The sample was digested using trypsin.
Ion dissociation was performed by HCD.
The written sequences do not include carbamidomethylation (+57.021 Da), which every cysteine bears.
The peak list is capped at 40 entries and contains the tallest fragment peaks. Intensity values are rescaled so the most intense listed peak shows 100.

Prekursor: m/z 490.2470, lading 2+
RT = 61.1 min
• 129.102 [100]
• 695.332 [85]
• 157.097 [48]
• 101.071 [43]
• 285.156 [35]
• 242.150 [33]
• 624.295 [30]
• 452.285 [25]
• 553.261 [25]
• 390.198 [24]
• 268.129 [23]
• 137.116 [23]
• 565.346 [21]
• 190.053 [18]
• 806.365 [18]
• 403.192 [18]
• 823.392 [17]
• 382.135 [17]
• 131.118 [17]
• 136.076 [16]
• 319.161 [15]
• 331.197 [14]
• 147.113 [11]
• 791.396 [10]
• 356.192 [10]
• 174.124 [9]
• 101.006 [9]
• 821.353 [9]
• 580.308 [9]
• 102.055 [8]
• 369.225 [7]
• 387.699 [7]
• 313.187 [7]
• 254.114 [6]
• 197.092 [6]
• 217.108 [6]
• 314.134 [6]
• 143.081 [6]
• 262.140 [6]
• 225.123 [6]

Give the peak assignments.
immonium Q	101.07
a1	129.10
immonium Y	136.08
int. AA	143.08
y1	147.11
b1	157.10
y2	262.14
b2-NH3	268.13
b2	285.16
y3	319.16
b3	356.19
y4	390.20
y8-H2O²⁺	403.19
y5	553.26
y6	624.30
y7	695.33
y8-NH3	806.37
y8	823.39

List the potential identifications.
[Carbamyl]-LQAAYAGDK
Confidence in the match: confident

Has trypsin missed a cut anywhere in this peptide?
None were missed.